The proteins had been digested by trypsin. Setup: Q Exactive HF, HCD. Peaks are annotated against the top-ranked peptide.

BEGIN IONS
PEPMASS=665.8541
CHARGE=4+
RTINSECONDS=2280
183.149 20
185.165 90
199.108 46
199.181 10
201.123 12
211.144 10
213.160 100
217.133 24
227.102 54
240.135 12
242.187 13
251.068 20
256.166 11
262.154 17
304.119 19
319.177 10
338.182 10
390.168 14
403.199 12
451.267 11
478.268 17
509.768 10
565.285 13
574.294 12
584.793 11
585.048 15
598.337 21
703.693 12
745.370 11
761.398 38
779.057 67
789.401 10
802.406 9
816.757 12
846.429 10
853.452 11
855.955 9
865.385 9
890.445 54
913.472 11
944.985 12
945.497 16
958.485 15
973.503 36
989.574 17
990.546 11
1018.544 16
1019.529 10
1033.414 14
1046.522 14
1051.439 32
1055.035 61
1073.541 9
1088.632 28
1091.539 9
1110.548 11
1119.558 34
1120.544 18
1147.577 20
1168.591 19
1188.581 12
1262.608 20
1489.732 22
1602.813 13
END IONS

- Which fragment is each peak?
  m/z 338.182: y2 +YR
m/z 451.267: y3 +I
m/z 598.337: y4 +F
m/z 761.398: y5 +Y
m/z 890.445: y6 +E
m/z 1018.544: y7 +K
m/z 509.768: y7++
m/z 1147.577: y8 +E
m/z 574.294: y8++
m/z 1262.608: y9 +D
m/z 1489.732: y11 +NL
m/z 745.370: y11++
m/z 1602.813: y12 +I
m/z 944.985: y15++ +GTK
m/z 973.503: y16++ +G
m/z 1055.035: y17++ +Y
m/z 703.693: y17+++
m/z 1119.558: y18++ +E
m/z 779.057: y19+++ +P
m/z 816.757: y20+++ +L
m/z 213.160: b2 +VL
m/z 565.285: y8-H2O++
m/z 1046.522: y17-NH3++
m/z 1110.548: y18-H2O++
m/z 185.165: a2
m/z 183.149: LP-CO internal
m/z 199.108: PE-CO internal
m/z 211.144: LP internal
m/z 227.102: PE internal
m/z 242.187: KI internal
m/z 390.168: PEY internal

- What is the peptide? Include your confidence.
  VLLPEYGGTKINLDEKEYFIYR
Confidence: 0.99

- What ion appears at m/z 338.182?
  m/z 338.182 is y2: the last 2 residues (YR), charge 1+.

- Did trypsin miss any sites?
  The peptide has 2, after K10 and K16.